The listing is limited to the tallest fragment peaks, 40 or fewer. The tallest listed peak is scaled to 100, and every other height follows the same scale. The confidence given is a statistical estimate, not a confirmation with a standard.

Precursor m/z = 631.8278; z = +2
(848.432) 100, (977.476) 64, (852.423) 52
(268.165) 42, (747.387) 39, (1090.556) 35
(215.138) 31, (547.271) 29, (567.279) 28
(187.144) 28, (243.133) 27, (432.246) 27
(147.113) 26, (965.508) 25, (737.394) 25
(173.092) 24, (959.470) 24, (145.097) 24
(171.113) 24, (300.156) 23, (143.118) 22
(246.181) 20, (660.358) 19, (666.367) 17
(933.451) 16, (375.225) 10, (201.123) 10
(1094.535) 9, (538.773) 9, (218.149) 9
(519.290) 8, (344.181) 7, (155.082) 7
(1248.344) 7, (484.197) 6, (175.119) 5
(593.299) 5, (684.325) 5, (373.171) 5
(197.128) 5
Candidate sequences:
1. ATLETSLDGEVK (almost certain)
Modified residues: none
Theoretical neutral mass: 1261.6402 Da
Mass error: +0.7 ppm
Bond coverage: 10 of 11
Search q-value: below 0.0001
Order not fixed by the main ion series: A1-T2
Explained peaks: y1 +K (147.113) | y2 +V (246.181) | y3 +E (375.225) | y4 +G (432.246) | y5 +D (547.271) | y6 +L (660.358) | y7 +S (747.387) | y8 +T (848.432) | y9 +E (977.476) | y10 +L (1090.556) | b2 +AT (173.092) | y9-18 (959.470) | b2-18 (155.082) | b3-18 (268.165) | a2 (145.097) | int TL-28 (187.144) | int TL-18 (197.128) | int SL (201.123) | int TL (215.138) | int LE (243.133) | int TLE (344.181) | int SLDG (373.171)

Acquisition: Experimental condition: organism: Bdellovibrio bacteriovorus; material: cells; extract: whole cell extract; method: Q Exactive, HCD, 120 min gradient. Digestion: trypsin. Ion dissociation was performed by HCD.